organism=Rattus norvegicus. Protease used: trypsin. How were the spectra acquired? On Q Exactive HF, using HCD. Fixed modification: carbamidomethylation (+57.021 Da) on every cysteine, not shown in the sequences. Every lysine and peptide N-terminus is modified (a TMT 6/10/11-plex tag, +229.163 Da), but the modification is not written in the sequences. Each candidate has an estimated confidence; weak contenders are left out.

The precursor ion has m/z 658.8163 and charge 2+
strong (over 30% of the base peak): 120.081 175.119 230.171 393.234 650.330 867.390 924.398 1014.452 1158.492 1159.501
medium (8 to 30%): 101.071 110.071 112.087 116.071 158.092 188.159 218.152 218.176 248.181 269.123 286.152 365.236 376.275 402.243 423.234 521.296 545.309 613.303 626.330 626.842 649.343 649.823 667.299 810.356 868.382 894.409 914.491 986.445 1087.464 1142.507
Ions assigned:
ion	m/z
y1 +R	175.119
y5	667.299
y7 +QE	924.398
b1 +Y	393.234
b2 +Q	521.296
b3 +E	650.330
b4 +C	810.356
b5 +G	867.390
b6 +F	1014.452
b7 +Q	1142.507
y1-NH3	158.092
y2-NH3	286.152
a1	365.236
precursor-H2O(2+)	649.823
Q immonium	101.071
R-NH3 immonium	112.087
F immonium	120.081
intact tag	230.171
Best match: YQECGFQR (very high, 99%)
Chemical formula: C54[13C]4H86N15[15N]O17S
Monoisotopic mass: 1315.6182 Da
Precursor mass error: -0.1 ppm
Share of listed intensity explained: 62%
Backbone bonds with an ion: 7 of 7
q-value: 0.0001
Precursor neutral mass: 1315.618 Da